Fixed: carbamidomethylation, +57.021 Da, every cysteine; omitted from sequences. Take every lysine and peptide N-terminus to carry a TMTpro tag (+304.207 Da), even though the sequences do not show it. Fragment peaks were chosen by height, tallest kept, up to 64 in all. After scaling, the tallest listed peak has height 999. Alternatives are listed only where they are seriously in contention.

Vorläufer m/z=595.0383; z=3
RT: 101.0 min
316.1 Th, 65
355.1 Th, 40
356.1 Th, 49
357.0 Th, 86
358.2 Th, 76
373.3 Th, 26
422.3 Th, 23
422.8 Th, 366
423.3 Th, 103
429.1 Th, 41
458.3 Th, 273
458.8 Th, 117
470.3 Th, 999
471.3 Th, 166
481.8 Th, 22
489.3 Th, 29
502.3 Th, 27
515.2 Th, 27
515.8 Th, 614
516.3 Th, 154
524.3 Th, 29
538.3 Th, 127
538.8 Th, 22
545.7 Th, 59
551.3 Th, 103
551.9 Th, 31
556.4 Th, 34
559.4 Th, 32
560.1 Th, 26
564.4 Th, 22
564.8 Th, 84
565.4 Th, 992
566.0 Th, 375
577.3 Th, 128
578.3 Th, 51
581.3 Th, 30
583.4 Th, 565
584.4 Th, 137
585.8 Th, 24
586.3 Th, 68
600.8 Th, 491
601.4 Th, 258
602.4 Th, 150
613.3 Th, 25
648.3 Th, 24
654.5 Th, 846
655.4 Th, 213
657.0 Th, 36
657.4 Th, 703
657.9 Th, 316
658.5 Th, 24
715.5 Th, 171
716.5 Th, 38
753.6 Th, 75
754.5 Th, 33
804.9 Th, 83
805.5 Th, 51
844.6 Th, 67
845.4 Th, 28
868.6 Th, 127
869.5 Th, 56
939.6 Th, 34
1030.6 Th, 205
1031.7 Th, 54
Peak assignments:
m/z 373.3: y3 +VVR
m/z 470.3: y4 +P
m/z 583.4: y5 +L
m/z 654.5: y6 +A
m/z 753.6: y7 +V
m/z 868.6: y8 +D
m/z 939.6: y9 +A
m/z 489.3: b2 +IA
m/z 715.5: b4 +LL
m/z 844.6: b5 +E
m/z 422.8: b5²⁺
m/z 458.3: b6²⁺ +A
m/z 1030.6: b7 +D
m/z 515.8: b7²⁺
m/z 600.8: b9²⁺ +VA
m/z 657.4: b10²⁺ +L
m/z 804.9: b13²⁺ +PVV
m/z 565.4: b8²⁺ or y5-H2O
m/z 471.3: y4+i
m/z 655.4: y6+i
m/z 716.5: b4+i
m/z 754.5: y7+i
m/z 845.4: b5+i
m/z 869.5: y8+i
m/z 1031.7: b7+i
Hits:
#1 IALLEADVALPVVR (prob. 99%)
PTMs: only the fixed ones
Calculated monoisotopic mass: 1782.0940 Da
Precursor mass error: -0.5 ppm
Matched intensity: 70%
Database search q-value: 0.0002
From protein: Signal recognition particle protein (ffh, A0ABY3WG47)
Order not shown by the fragments: I1-A2

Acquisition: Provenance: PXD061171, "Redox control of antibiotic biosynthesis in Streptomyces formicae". Source organism: Streptomyces formicae. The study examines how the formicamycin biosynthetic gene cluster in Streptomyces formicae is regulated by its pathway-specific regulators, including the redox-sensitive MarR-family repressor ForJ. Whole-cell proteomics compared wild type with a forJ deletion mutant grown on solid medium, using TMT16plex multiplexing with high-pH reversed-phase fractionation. Recorded for this sample: material: whole-cell biomass; medium: SFM agar; time: 5 days growth. Digestion enzyme: trypsin. Fragment spectra were generated by CID and measured on Orbitrap Eclipse. Fragment masses are of low resolution, good to about 0.5 m/z.